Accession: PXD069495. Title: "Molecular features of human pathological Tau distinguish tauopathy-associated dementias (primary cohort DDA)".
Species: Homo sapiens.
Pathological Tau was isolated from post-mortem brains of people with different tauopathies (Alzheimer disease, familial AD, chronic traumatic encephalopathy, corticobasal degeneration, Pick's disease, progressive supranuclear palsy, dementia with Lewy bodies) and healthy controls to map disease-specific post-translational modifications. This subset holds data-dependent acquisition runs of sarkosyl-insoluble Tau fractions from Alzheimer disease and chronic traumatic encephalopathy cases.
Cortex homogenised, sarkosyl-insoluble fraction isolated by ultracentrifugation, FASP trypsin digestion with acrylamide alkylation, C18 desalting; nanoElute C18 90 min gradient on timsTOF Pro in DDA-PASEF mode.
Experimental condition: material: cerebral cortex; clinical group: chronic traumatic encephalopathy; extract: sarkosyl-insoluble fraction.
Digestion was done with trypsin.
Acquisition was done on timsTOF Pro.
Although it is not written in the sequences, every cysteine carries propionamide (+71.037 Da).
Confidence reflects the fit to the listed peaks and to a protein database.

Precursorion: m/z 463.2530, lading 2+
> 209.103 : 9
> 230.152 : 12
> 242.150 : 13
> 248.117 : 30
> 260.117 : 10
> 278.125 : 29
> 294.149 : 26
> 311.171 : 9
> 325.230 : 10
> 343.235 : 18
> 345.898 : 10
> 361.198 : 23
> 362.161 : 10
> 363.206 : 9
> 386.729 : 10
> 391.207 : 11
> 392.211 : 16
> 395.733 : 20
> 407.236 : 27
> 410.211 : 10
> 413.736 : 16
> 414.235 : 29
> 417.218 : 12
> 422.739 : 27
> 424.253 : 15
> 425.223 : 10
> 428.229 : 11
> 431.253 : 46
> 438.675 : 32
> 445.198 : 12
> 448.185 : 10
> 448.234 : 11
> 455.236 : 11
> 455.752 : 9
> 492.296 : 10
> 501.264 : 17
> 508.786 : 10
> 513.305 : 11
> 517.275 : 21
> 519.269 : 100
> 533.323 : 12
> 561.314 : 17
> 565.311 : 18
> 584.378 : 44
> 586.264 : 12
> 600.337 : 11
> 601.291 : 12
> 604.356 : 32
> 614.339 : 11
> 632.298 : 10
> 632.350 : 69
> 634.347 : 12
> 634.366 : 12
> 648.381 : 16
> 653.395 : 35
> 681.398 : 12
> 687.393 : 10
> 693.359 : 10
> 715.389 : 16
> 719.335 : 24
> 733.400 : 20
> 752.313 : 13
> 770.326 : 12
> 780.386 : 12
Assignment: AHS(-h2o)IQIM(ox)K
Assignment confidence: fairly confident
PTMs: dehydration on S3 and oxidation on M7
Elemental formula: C40H68N12O11S
Monoisotopic mass: 924.4851 Da
Precursor error: +6.8 ppm
Explained intensity: 46%
Bonds covered: 5 of 7
Source protein: Large ribosomal subunit protein eL20 (RPL18A, Q02543)
Protein positions: 121-128
Taxon: Homo sapiens
Order not fixed by the main ion series: A1-H2, M7-K8
Matched peaks: b2 at 209.103; y2-CH4SO at 230.152; b3-H2O at 260.117; b3 at 278.125; y2 at 294.149; int. S(-h2o)IQ at 311.171; y3-CH4SO at 343.235; b4 at 391.207; y3 at 407.236; precursor-CH4SO^2 at 431.253; int. HS(-h2o)IQ at 448.234; b5-H2O at 501.264; b5 at 519.269; y5-CH4SO at 584.378; a6 at 604.356; b6-H2O at 614.339; b6 at 632.350; y5 at 648.381; y6-CH4SO at 653.395; b7-CH4SO at 715.389